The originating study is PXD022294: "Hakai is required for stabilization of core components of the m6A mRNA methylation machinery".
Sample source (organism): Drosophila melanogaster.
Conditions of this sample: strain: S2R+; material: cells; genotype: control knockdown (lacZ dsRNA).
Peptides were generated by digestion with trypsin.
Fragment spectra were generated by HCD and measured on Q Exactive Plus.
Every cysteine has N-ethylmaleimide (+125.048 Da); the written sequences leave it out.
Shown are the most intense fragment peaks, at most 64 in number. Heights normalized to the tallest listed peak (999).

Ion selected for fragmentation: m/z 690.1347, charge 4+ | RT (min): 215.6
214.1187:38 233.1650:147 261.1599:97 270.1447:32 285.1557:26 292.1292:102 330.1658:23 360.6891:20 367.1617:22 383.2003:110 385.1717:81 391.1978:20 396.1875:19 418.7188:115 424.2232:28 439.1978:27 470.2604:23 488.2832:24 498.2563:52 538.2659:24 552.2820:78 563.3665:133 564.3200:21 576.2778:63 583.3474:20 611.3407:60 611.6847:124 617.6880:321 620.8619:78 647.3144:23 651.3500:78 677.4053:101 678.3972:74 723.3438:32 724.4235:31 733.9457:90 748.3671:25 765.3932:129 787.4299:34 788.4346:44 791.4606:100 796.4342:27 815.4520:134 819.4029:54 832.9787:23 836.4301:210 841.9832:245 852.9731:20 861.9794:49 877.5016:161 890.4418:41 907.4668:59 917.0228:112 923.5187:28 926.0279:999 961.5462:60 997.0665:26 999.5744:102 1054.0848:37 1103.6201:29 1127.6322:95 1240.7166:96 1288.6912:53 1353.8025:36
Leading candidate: LFYQVNAAPATDLLLQALHDFRLK
Reliability: 99%
Precursor mass error: +3.0 ppm
Intensity explained: 84%
Cleavages seen: 18 of 23
Protein: Diphthine--ammonia ligase (Dph6, Q8MRI4)
Observed mass: 2756.510 Da
Peak annotations: y4 563.3665 | y5 678.3972 | y6 815.4520 | y8 999.5744 | y9 1127.6322 | y9^2 564.3200 | y10 1240.7166 | y10^2 620.8619 | y11 1353.8025 | y11^2 677.4053 | y12^2 733.9457 | y13^2 791.4606 | y14^2 841.9832 | y15^2 877.5016 | y16^2 926.0279 | y16^3 617.6880 | y17^2 961.5462 | y18^2 997.0665 | y19^2 1054.0848 | y20^2 1103.6201 | b2 261.1599 | b3 424.2232 | b4 552.2820 | b5 651.3500 | b6 765.3932 | b7 836.4301 | b8 907.4668 | y14-18^2 832.9787 | y16-18^2 917.0228 | b6-17 748.3671 | b7-17 819.4029 | b8-17 890.4418 | a2 233.1650 | int VN 214.1187 | int PAT 270.1447 | int VNA 285.1557 | int YQ 292.1292 | int TDL 330.1658 | int PATD 385.1717 | int YQV 391.1978 | int FYQ 439.1978 | int PATDL 498.2563 | int FYQV 538.2659 | int PATDLL 611.3407